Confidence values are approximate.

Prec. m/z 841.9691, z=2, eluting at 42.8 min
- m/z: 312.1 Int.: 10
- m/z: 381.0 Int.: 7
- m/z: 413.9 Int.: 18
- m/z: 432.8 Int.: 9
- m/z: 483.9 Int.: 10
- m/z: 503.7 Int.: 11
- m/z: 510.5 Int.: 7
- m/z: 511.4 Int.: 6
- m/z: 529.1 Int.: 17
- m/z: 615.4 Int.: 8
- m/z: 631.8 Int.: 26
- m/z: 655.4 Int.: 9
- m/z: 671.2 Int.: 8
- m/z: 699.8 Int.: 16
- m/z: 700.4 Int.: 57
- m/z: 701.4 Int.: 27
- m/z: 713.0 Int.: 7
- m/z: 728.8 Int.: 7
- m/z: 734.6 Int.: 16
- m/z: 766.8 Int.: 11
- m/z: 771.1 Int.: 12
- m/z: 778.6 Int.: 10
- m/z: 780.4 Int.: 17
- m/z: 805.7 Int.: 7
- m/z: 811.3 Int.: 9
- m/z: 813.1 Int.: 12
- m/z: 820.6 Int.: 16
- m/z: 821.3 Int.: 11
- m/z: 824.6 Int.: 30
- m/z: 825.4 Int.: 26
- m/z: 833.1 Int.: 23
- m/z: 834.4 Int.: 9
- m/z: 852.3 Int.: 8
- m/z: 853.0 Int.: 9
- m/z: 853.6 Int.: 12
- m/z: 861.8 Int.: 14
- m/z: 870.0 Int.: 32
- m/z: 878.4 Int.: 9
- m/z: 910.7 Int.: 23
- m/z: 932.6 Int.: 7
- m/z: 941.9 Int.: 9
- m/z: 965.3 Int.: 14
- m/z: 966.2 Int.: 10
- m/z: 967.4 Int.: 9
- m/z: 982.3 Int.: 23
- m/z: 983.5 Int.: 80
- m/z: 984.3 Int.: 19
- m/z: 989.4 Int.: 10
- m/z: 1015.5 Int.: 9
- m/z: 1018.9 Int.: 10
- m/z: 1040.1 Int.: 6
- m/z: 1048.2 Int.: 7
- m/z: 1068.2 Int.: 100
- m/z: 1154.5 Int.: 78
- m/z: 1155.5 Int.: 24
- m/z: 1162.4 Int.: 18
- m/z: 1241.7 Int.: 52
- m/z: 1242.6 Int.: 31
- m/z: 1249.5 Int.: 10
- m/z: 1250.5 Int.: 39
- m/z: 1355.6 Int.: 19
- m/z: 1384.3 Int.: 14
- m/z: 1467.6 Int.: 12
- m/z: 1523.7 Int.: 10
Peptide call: TNLISPMIIGPIGNSR
Assignment confidence: 90%
Mods: none
Molecular formula: C73H127N21O22S
Monoisotopic mass: 1681.9185 Da
Mass error: +3.0 ppm
Explained intensity: 44%
Bonds covered: 6 of 15
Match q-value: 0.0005
Protein match: D-aspartate ligase (C8U37_101106, A0A2T5IR18)
Location: 36-51
Observed mass: 1681.924 Da
Ions assigned:
- 983.5: b9
- 1154.5: y11
- 700.4: y7
- 1241.7: y12
- 1250.5: b12
- 1242.6: y12 isotope
- 701.4: y7 isotope
- 1155.5: y11 isotope
- 833.1: prec-H2O++
- 984.3: b9 isotope
- 529.1: b5
- 734.6: y14++
- 965.3: b9-H2O
- 1467.6: y14
- 813.1: y8
- 966.2: b9-H2O isotope
- 312.1: b3-NH3
- 852.3: b8-H2O

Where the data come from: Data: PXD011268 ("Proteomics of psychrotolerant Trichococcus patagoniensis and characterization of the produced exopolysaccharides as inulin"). The sample was obtained from Trichococcus patagoniensis. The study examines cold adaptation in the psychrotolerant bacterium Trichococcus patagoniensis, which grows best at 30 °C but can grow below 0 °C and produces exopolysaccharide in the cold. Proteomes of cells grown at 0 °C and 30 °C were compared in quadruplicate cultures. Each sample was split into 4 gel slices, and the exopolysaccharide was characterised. Proteolytic enzyme: trypsin. For these measurements the instrument was LTQ Orbitrap and fragmentation was done by CID. MS2 resolution: low (0.5 m/z tolerance).